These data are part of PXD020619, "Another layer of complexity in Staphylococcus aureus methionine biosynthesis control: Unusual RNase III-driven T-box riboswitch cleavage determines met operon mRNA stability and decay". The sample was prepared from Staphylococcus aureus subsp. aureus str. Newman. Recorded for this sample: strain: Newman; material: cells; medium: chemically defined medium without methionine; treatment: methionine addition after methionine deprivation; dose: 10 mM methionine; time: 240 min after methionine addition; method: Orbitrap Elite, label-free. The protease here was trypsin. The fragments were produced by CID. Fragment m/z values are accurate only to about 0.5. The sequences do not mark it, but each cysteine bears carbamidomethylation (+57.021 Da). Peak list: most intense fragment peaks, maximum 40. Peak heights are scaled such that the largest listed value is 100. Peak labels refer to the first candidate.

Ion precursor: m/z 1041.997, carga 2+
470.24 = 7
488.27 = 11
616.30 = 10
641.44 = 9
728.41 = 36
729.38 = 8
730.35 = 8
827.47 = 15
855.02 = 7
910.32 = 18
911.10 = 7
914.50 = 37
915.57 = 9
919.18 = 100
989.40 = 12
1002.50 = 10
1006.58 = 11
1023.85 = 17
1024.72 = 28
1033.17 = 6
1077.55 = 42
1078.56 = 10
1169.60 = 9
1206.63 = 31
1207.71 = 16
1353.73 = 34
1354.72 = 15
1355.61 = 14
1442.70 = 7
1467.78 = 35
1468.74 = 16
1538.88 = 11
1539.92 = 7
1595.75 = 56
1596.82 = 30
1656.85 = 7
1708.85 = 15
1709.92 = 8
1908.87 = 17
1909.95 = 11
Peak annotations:
m/z 470.24: b4-H2O
m/z 488.27: b4
m/z 616.30: b6
m/z 641.44: y5
m/z 728.41: y6
m/z 729.38: y6 isotope
m/z 730.35: b7
m/z 827.47: y7
m/z 855.02: y15^2
m/z 914.50: y8
m/z 915.57: y8 isotope
m/z 919.18: y16^2
m/z 989.40: b9-NH3
m/z 1006.58: b9
m/z 1033.17: prec-H2O^2
m/z 1077.55: y9
m/z 1078.56: y9 isotope
m/z 1169.60: b10
m/z 1206.63: y10
m/z 1207.71: y10 isotope
m/z 1353.73: y11
m/z 1354.72: y11 isotope
m/z 1442.70: b13
m/z 1467.78: y12
m/z 1468.74: y12 isotope
m/z 1538.88: y13
m/z 1539.92: y13 isotope
m/z 1595.75: y14
m/z 1596.82: y14 isotope
m/z 1656.85: b15
m/z 1708.85: y15
m/z 1709.92: y15 isotope
m/z 1908.87: b17
m/z 1909.95: b17 isotope
Top candidate: MDKLGANFEYSVSTLHDR
Estimated confidence: firm, 99%
PTMs: none | Calculated monoisotopic mass: 2081.9840 Da | Matched intensity: 88% | From protein: Elongation factor G (fusA, A6QEJ9) | Species: Staphylococcus aureus | Precursor neutral mass: 2081.979 Da | Stretches of unproven order: M1-D2, T14-L15, H16-D17